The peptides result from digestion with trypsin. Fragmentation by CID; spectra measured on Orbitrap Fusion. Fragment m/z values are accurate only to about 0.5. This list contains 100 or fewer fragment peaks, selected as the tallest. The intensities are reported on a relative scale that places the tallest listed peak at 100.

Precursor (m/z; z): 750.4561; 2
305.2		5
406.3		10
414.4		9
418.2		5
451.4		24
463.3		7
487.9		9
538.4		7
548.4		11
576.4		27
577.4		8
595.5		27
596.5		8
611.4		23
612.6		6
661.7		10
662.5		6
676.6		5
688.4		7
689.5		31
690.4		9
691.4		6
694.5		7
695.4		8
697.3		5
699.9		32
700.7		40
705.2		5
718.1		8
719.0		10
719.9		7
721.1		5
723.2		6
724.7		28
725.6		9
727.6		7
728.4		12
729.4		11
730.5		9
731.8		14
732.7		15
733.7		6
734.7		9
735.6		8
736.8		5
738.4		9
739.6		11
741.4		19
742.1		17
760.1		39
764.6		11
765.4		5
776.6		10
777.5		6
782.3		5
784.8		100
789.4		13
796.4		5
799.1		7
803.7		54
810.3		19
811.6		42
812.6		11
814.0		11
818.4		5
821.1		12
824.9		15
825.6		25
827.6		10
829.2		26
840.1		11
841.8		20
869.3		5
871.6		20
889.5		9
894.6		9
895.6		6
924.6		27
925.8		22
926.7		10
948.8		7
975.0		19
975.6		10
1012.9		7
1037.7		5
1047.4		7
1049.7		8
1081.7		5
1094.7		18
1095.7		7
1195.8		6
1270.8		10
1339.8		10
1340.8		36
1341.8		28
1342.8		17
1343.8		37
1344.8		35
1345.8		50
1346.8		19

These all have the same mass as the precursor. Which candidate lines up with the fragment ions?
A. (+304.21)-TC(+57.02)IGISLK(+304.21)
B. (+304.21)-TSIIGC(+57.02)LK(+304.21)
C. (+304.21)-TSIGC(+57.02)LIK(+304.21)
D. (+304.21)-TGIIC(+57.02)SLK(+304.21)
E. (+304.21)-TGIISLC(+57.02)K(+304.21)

E
The b and y ions that match come to 7 for A, 8 for B, 5 for C, 10 for D and 14 for E.

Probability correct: 99%
Peaks accounted for: 811.6 is y4; 689.5 is b4; 576.4 is b3; 924.6 is y5; 451.4 is y1; 611.4 is y2; 871.6 is b6-H2O; 741.4 is parent-H2O 2+; 1094.7 is y7; 812.6 is y4 isotope; 548.4 is a3; 406.3 is b1; 776.6 is b5; 889.5 is b6; 690.4 is b4 isotope; 1049.7 is b7; 577.4 is b3 isotope; 463.3 is b2; 1095.7 is y7 isotope; 777.5 is b5 isotope; 612.6 is y2 isotope; 1037.7 is y6